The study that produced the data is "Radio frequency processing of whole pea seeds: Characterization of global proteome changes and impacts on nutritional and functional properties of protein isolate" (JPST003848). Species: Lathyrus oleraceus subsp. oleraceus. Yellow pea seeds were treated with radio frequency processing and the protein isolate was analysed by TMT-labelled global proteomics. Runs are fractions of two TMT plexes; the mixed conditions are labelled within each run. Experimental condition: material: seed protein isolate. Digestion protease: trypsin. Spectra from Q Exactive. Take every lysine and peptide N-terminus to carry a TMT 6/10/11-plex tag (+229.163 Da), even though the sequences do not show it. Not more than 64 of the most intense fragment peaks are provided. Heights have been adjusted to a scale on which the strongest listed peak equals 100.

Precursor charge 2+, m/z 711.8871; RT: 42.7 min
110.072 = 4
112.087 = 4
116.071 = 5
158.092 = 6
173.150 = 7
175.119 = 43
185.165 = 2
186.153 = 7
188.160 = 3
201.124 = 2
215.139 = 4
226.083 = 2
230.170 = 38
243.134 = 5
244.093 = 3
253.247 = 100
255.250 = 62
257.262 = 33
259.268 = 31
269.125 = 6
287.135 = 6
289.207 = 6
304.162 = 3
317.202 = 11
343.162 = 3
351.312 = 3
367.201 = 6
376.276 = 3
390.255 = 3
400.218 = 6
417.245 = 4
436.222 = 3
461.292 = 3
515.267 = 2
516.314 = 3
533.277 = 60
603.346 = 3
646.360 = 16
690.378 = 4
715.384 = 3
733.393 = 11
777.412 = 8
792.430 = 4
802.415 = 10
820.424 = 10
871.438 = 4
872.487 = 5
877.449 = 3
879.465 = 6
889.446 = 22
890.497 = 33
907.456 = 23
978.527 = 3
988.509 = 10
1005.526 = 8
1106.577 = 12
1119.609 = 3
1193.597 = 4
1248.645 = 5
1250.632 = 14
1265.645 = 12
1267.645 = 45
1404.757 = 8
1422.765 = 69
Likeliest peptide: STDISSSVLER, probability 99%
Elemental formula: C56[13C]4H104N15[15N]O23
Calculated mass: 1421.7565 Da
Precursor error: +2.2 ppm
Bonds covered: 10 of 10
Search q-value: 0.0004
Protein: leucine--tRNA ligase (KIW84_054755, A0A9D5AIW8)
Annotated peaks: 175.119 -> y_1 +R, 304.162 -> y_2 +E, 417.245 -> y_3 +L, 516.314 -> y_4 +V, 603.346 -> y_5 +S, 690.378 -> y_6 +S, 777.412 -> y_7 +S, 890.497 -> y_8 +I, 1005.526 -> y_9 +D, 1106.577 -> y_10 +T, 317.202 -> b_1 +S, 533.277 -> b_3 +TD, 646.360 -> b_4 +I, 733.393 -> b_5 +S, 820.424 -> b_6 +S, 907.456 -> b_7 +S, 1119.609 -> b_9 +VL, 1248.645 -> b_10 +E, 158.092 -> y_1-17, 287.135 -> y_2-17, 400.218 -> y_3-17, 872.487 -> y_8-18, 515.267 -> b_3-18, 715.384 -> b_5-18, 802.415 -> b_6-18, 889.446 -> b_7-18, 988.509 -> b_8-18, 289.207 -> a_1, 390.255 -> a_2, 792.430 -> a_6, 879.465 -> a_7, 1422.765 -> precursor, 112.087 -> Imm-R-17, 230.170 -> cleaved tag